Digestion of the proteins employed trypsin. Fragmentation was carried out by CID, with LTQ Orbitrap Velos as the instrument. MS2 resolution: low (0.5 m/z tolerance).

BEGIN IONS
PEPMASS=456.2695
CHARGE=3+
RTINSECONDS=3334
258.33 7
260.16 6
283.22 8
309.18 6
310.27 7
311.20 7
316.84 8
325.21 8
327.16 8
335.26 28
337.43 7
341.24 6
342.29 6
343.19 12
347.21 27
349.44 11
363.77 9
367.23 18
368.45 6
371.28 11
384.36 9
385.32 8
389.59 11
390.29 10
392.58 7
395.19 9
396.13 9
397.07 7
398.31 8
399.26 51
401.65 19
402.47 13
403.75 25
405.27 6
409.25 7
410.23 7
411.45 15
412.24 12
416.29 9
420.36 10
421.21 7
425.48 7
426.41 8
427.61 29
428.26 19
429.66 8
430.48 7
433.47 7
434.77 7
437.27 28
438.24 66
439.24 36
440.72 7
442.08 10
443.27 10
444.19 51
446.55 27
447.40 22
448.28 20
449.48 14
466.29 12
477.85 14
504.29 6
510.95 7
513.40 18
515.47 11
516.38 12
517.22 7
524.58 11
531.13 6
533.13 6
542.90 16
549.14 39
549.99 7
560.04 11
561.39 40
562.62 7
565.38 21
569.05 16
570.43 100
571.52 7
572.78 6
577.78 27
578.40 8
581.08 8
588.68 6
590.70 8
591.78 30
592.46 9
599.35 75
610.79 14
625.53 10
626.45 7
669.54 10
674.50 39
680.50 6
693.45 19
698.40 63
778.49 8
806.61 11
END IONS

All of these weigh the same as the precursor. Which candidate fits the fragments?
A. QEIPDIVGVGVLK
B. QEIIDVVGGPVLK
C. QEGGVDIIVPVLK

B, that is, QEIIDVVGGPVLK.

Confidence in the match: high
Peaks accounted for: y2 260.16 | y7^2 335.26 | a3 343.19 | b3 371.28 | b7^2 399.26 | y4-H2O 438.24 | b4-H2O 466.29 | y5 513.40 | y6 570.43 | y6 M+1 571.52 | b5 599.35 | y7 669.54 | b6 698.40